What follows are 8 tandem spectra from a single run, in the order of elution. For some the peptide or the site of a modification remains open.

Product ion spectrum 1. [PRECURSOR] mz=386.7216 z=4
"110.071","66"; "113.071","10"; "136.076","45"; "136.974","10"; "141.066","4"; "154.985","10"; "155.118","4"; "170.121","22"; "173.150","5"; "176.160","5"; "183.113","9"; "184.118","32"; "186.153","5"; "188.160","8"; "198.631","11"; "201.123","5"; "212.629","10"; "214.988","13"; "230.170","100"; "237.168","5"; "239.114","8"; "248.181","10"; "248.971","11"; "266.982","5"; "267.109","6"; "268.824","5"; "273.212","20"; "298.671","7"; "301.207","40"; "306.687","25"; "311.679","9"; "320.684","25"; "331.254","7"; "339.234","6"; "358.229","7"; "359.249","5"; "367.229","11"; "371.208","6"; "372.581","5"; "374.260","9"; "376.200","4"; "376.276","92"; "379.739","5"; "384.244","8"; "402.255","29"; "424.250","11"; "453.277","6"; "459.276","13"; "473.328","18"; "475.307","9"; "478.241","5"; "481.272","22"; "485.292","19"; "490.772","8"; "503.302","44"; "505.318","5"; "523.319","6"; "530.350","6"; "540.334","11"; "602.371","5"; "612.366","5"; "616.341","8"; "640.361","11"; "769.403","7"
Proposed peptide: (tmt)-ATTHEIMGPK(tmt) with an M+1 precursor (prob. 0.90)
Modified residues: a TMT 6/10/11-plex tag on the N-terminus and a TMT 6/10/11-plex tag on K10
Organism: Mus musculus
Measured neutral mass: 1542.857 Da (M+1 peak)
Fragment annotation:
230.170  whole tag
376.276  y_1
110.071  imm H
503.302  b_3
301.207  b_1
402.255  b_2
320.684  b_4++
273.212  a_1
485.292  b_3-H2O
473.328  y_2
640.361  b_4
311.679  b_4-H2O++
475.307  a_3
374.260  a_2
239.114  TH internal
384.244  b_2-H2O
769.403  b_5
530.350  y_3
267.109  HE internal
612.366  a_4
359.249  y_1-NH3
237.168  y_2++
376.200  b_5-H2O++

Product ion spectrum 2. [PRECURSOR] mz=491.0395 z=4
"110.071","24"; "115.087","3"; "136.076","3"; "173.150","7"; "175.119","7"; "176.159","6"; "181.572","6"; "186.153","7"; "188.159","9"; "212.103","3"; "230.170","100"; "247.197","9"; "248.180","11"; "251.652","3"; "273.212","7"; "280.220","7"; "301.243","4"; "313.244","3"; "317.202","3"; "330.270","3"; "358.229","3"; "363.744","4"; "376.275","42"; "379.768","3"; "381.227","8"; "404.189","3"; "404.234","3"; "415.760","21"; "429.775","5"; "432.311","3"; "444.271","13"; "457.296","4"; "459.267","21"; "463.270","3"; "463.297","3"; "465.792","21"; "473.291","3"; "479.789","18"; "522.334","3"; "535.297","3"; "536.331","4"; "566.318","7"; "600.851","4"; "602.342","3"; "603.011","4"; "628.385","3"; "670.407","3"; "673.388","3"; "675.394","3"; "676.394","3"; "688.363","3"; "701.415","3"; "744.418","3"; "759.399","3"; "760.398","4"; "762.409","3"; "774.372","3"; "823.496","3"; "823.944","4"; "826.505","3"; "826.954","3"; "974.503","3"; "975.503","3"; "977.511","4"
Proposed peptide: (tmt)-K(tmt)QDGAIENRN(deam)K(tmt) (prob. 0.95); else (tmt)-K(tmt)QDGAIEN(deam)RNK(tmt) (prob. 0.05)
Positional isomers that this scan does not fully resolve.
Modified residues: a TMT 6/10/11-plex tag on the N-terminus, a TMT 6/10/11-plex tag on K1, deamidation on N10 and a TMT 6/10/11-plex tag on K11
Organism: Mus musculus
Measured neutral mass: 1960.129 Da
Fragment annotation, assuming the first:
230.170  whole tag
376.275  y_1
415.760  b_3++
479.789  b_5++
444.271  b_4++
381.227  y_4++
566.318  y_8++
536.331  b_6++
600.851  b_7++
744.418  y_4-NH3
473.291  y_2-H2O

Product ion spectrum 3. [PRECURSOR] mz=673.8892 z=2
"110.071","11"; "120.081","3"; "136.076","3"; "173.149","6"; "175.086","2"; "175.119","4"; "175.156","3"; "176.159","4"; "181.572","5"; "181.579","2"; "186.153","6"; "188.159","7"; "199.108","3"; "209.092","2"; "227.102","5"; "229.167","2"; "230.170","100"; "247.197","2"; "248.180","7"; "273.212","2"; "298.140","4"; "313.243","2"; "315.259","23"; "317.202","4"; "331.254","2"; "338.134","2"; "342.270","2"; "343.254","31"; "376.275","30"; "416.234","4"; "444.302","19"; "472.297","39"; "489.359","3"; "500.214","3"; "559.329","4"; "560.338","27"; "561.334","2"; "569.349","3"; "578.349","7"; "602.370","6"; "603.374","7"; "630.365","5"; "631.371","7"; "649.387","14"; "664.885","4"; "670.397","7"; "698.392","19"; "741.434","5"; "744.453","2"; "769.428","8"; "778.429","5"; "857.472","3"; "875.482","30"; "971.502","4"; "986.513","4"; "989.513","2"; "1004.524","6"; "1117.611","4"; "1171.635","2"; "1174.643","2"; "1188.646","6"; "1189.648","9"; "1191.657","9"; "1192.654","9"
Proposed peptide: (tmt)-LEPEAW(ox)K(tmt) (prob. 0.90)
Modified residues: a TMT 6/10/11-plex tag on the N-terminus, oxidation on W6 and a TMT 6/10/11-plex tag on K7
Organism: Mus musculus
Measured neutral mass: 1345.764 Da
Fragment annotation:
230.170  whole tag
472.297  b_2
343.254  b_1
875.482  y_5
376.275  y_1
560.338  y_2-H2O
315.259  a_1
698.392  b_4
444.302  a_2
649.387  y_3
769.428  b_5
670.397  a_4
578.349  y_2
631.371  y_3-H2O
1004.524  y_6
741.434  a_5
227.102  EP internal
778.429  y_4
298.140  PEA internal
986.513  y_6-H2O
664.885  prec-H2O++
971.502  b_6
199.108  EP-CO internal
857.472  y_5-H2O
500.214  PEAW(ox) internal
569.349  b_3
209.092  EP-H2O internal

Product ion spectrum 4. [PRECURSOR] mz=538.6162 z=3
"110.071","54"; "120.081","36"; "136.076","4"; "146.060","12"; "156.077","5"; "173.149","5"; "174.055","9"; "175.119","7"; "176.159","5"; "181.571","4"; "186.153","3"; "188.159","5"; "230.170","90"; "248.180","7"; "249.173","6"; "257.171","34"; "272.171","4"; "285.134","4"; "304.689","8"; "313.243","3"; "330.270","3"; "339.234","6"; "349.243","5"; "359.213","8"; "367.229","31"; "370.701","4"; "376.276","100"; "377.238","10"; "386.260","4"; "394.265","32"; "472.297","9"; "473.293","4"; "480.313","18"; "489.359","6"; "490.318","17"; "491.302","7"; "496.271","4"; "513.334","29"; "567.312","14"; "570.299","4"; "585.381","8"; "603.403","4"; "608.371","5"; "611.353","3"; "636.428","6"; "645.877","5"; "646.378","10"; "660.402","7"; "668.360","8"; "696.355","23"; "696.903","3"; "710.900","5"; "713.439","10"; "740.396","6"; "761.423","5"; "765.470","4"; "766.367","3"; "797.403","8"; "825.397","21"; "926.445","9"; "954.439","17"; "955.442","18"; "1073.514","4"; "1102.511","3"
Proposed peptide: (tmt)-FW(kyn)EEEFHK(tmt) (prob. 0.90)
Modified residues: a TMT 6/10/11-plex tag on the N-terminus, oxidation to kynurenine on W2 and a TMT 6/10/11-plex tag on K8
Organism: Mus musculus
Measured neutral mass: 1612.827 Da
Fragment annotation:
376.276  y_1
230.170  whole tag
110.071  imm H
120.081  imm F
257.171  y_2++
513.334  y_2
696.355  b_3
825.397  b_4
955.442  b_5 M+1
954.439  b_5
567.312  b_2
377.238  b_1
926.445  a_5
668.360  a_3
797.403  a_4
660.402  y_3
349.243  a_1
285.134  FH internal

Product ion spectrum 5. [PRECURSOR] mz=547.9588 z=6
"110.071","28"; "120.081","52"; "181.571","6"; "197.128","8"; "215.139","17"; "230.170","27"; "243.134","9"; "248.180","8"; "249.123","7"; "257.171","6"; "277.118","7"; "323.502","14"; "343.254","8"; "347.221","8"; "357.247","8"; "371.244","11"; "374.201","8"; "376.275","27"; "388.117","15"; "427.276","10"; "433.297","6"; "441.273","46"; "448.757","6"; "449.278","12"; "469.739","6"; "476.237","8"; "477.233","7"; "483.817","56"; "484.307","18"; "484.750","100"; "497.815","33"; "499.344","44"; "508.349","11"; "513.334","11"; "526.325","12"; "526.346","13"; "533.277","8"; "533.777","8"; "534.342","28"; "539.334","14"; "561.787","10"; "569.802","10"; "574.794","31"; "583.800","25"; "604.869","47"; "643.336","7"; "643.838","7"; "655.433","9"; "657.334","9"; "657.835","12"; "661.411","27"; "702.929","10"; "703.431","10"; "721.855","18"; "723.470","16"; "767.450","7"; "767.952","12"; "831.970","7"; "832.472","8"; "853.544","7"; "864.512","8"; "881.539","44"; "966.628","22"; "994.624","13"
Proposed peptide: (tmt)-GRLHC(cam)DPTFELEEM(ox)ILESRPLHK(tmt) with an M+1 precursor (prob. 0.99)
Modified residues: a TMT 6/10/11-plex tag on the N-terminus, carbamidomethylation on C5, oxidation on M14 and a TMT 6/10/11-plex tag on K23
Organism: Mus musculus
Measured neutral mass: 3281.709 Da (M+1 peak)
Fragment annotation:
484.750  b_6++
120.081  imm F
604.869  y_8++
441.273  y_9+++
574.794  b_8-H2O++
110.071  imm H
376.275  y_1
230.170  whole tag
661.411  y_9++
583.800  b_8++
721.855  b_10++
215.139  EL-CO internal
723.470  y_4
323.502  b_6+++
657.835  b_9++ M+1
513.334  y_2
657.334  b_9++
243.134  EL internal
533.777  b_7++ M+1
347.221  b_4++
476.237  b_6-NH3++
533.277  b_7++
277.118  FE internal
249.123  TF internal
257.171  y_2++

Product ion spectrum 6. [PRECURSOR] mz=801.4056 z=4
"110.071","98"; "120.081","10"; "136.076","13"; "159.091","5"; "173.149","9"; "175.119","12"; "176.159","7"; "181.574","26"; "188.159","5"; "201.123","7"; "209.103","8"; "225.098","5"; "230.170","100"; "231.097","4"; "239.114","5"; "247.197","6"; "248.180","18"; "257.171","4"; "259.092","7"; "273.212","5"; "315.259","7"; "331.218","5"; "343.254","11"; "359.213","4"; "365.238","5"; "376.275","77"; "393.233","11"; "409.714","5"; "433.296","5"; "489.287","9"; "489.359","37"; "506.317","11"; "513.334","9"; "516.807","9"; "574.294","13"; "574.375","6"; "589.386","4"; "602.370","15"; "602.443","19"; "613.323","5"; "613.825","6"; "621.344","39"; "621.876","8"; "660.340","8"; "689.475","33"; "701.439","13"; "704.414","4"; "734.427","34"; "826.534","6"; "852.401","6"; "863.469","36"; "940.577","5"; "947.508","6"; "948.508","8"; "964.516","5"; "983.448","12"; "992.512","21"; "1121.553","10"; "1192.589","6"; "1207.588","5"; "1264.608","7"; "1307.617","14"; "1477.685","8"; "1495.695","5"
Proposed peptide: (tmt)-YILDHGPAELLDM(ox)ADSETGETALHK(tmt) with an M+2 precursor (prob. 0.30)
Measured neutral mass: 3201.593 Da (M+2 peak)
Fragment annotation:
230.170  whole tag
110.071  imm H
376.275  y_1
734.427  b_4
136.076  imm Y
393.233  b_1
506.317  b_2
513.334  y_2
613.825  b_9++ M+1
613.323  b_9++
365.238  a_1
257.171  y_2++

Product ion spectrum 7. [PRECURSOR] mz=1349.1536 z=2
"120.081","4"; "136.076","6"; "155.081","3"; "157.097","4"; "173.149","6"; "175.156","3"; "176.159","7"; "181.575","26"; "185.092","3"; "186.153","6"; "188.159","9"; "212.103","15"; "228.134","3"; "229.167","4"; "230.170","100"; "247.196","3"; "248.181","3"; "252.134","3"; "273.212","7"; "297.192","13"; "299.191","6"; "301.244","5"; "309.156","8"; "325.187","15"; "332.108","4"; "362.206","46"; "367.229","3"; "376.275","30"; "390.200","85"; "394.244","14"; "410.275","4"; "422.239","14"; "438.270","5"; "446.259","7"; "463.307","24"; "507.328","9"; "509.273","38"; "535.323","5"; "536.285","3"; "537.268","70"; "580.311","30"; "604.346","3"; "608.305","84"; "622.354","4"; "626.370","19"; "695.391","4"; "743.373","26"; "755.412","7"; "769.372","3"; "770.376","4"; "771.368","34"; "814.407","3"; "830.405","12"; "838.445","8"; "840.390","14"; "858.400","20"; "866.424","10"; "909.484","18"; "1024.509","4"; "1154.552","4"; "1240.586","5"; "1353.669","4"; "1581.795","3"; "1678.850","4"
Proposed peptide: (tmt)-C(cam)FAYSPPGGLLSEDAM(ox)EYSK(tmt) with an M+1 precursor (prob. 0.60); else (tmt)-C(cam)FAYSPP(ox)GGLLSEDAMEYSK(tmt) with an M+1 precursor (prob. 0.30)
Positional isomers that this scan does not fully resolve.
Organism: Mus musculus
Measured neutral mass: 2696.293 Da (M+1 peak)
Fragment annotation, assuming the first:
230.170  whole tag
390.200  b_1
608.305  b_3
537.268  b_2
362.206  a_1
509.273  a_2
771.368  b_4
376.275  y_1
580.311  a_3
743.373  a_4
463.307  y_2
858.400  b_5
626.370  y_3
909.484  y_6-CH4SO
325.187  PGGL internal
212.103  PGG internal
422.239  PPGGL internal
840.390  b_5-H2O
830.405  a_5
309.156  PPGG internal
838.445  y_5-CH4SO
755.412  y_4
136.076  imm Y
1240.586  y_9-CH4SO
535.323  PPGGLL internal
438.270  PGGLL internal
120.081  imm F
1024.509  y_7-CH4SO
332.108  SED internal
1353.669  y_10-CH4SO
157.097  SP-CO internal
252.134  PPG internal
155.081  PG internal
185.092  SP internal
228.134  GGL internal

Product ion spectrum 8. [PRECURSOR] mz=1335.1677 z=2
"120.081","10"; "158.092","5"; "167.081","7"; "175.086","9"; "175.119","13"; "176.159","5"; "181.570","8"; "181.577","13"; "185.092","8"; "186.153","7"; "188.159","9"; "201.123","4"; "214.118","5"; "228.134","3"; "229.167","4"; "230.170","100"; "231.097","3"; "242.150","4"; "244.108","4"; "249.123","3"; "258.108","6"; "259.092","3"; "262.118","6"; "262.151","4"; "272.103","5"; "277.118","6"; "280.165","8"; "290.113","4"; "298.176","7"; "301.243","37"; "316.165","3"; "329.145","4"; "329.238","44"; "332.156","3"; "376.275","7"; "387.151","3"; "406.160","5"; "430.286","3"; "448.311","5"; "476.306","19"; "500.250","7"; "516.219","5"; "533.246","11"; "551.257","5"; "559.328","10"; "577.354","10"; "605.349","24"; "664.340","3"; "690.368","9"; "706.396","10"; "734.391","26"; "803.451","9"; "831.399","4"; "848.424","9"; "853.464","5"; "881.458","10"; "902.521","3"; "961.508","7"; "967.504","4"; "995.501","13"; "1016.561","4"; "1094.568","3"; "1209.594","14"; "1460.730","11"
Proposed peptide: (tmt)-VFEEFNVDLQEELPSLW(ox)SSR (prob. 0.75)
Measured neutral mass: 2668.321 Da
Fragment annotation:
230.170  whole tag
329.238  b_1
301.243  a_1
734.391  b_4
605.349  b_3
476.306  b_2
1209.594  b_8
175.119  y_1
995.501  b_6
533.246  y_4-H2O
1460.730  y_12
577.354  a_3
881.458  b_5
120.081  imm F
706.396  a_4
848.424  y_7
185.092  PS internal
280.165  LPS-H2O internal
961.508  y_8
298.176  LPS internal
167.081  PS-H2O internal
500.250  PSLW(ox) internal
258.108  QE internal
277.118  FE internal
262.118  FN internal
406.160  FEE internal
214.118  NV internal
272.103  W(ox)S-H2O internal
853.464  a_5
448.311  a_2
551.257  y_4
158.092  y_1-NH3
329.145  NVD internal
831.399  y_7-NH3
242.150  LQ internal
290.113  W(ox)S internal
201.123  SL internal
967.504  a_6
262.151  y_2
316.165  LW(ox) internal
249.123  FE-CO internal
231.097  EE-CO internal
332.156  y_3-NH3
387.151  QEE internal
1094.568  b_7
664.340  y_5
259.092  EE internal

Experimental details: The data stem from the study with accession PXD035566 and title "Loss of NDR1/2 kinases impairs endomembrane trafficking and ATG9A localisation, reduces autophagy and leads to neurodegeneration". The origin of the sample is Mus musculus. The study asks how loss of the kinases NDR1 and NDR2 in neurons affects brain proteostasis, endocytosis and autophagy. Hippocampi from five neuron-specific Ndr1/2 double knockout mice and five control littermates at postnatal day 20 were TMT 10-plex labelled and analysed for total proteome and phosphoproteome. Only two runs are deposited: one high-pH fraction of the total proteome acquired with two fragmentation methods. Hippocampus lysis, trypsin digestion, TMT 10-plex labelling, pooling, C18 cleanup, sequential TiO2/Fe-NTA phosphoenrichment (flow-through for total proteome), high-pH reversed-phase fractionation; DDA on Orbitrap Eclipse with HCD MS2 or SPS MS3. Conditions of this sample: strain: C57BL/6J background; material: hippocampus; time: postnatal day 20; extract: total proteome (phospho-enrichment flow-through), high-pH reversed-phase fraction; tmt mix: 5 control and 5 Ndr1/2 double knockout hippocampi; fraction: high-pH fraction 4. The sample was digested using trypsin. Fragmentation by HCD; spectra measured on Orbitrap Eclipse.